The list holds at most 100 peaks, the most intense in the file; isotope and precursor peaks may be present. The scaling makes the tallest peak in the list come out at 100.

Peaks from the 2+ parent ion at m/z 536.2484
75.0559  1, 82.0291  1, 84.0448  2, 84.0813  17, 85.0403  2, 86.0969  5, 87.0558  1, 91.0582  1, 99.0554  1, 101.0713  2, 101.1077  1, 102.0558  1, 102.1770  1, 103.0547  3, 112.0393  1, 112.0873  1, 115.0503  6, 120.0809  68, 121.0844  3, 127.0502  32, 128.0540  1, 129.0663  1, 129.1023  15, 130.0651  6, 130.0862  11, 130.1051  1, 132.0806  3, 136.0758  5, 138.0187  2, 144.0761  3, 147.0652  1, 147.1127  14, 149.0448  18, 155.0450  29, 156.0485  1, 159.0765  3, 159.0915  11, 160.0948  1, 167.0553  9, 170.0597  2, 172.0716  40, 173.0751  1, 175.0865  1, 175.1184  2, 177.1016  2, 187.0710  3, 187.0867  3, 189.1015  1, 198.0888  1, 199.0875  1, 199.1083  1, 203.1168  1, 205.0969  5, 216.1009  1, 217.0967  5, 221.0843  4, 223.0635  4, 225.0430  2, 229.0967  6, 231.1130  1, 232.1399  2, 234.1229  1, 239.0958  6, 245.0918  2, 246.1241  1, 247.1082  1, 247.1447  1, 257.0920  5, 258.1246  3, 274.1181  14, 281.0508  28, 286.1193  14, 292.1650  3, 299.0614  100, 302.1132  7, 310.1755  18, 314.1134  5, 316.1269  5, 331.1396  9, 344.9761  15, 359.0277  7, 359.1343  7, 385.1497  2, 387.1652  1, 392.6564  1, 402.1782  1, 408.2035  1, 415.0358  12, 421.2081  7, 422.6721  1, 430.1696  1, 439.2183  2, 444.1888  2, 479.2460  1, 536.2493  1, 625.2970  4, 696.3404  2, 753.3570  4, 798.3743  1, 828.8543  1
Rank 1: GNFGAWEYK
Estimated confidence: confident
Bonds covered: 7 of 8
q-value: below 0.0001
Precursor neutral mass: 1070.482 Da
Order not shown by the fragments: G1-N2
What each peak is: immonium E-H2O (84.0448), immonium K-NH3 (84.0813), immonium N (87.0558), immonium K (101.1077), immonium E (102.0558), immonium F (120.0809), immonium F isotope (121.0844), y1-H2O (129.1023), y1-NH3 (130.0862), y1-H2O isotope (130.1051), immonium Y (136.0758), a2 (144.0761), y1 (147.1127), b2-NH3 (155.0450), b2-NH3 isotope (156.0485), immonium W (159.0915), immonium W isotope (160.0948), b2 (172.0716), b2 isotope (173.0751), y2-H2O (292.1650), b3-NH3 (302.1132), y2 (310.1755), b4-NH3 (359.1343), int AWE (387.1652), y3-H2O (421.2081), b5-NH3 (430.1696), y3 (439.2183), int GAWE (444.1888), p++ (536.2493), y4 (625.2970), y5 (696.3404), y6 (753.3570)

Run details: Organism(s): Priestia megaterium NBRC 15308 = ATCC 14581. Recorded for this sample: strain: NBRC 15308 (ATCC 14581). The peptides come from proteins digested with trypsin. Acquisition instrument: Q Exactive.